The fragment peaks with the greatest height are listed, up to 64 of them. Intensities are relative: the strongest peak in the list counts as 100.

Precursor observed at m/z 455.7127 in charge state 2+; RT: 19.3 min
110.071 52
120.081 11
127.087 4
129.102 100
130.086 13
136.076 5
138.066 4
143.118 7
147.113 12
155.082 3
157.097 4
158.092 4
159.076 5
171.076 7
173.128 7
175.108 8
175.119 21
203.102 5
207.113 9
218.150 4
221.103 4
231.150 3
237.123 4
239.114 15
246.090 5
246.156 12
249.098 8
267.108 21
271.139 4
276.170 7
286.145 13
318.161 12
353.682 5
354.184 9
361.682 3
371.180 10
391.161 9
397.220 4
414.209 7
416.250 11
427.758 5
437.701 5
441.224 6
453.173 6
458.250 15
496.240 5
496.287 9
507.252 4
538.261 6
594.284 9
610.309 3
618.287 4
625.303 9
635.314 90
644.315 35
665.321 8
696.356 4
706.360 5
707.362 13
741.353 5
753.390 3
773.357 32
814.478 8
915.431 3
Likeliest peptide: HEGEPWR
Reliability: 0.95
Calculated monoisotopic mass: 909.4093 Da; Mass error: +1.7 ppm; Intensity explained: 29%; Backbone bonds with an ion: 4 of 6; Protein: NADH-ubiquinone reductase complex 1 MLRQ subunit (A0A0F7SXT2); Taxon: Phaffia rhodozyma; Measured neutral mass: 909.411 Da
Peak labels:
110.07,Imm-H
158.09,y1-NH3
175.12,y1
239.11,a2
249.10,b2-H2O
267.11,b2
441.22,y3-NH3
453.17,b4
458.25,y3
644.32,y5
773.36,y6

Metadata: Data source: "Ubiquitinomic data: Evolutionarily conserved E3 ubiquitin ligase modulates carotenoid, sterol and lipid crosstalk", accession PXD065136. The sample was prepared from Phaffia rhodozyma. Experimental condition: strain: CBS 6938; material: cells; time: 12 h culture; extract: K-ε-GG ubiquitin remnant peptide enrichment. Peptides were generated by digestion with trypsin. For these measurements the instrument was Q Exactive HF-X and fragmentation was done by HCD.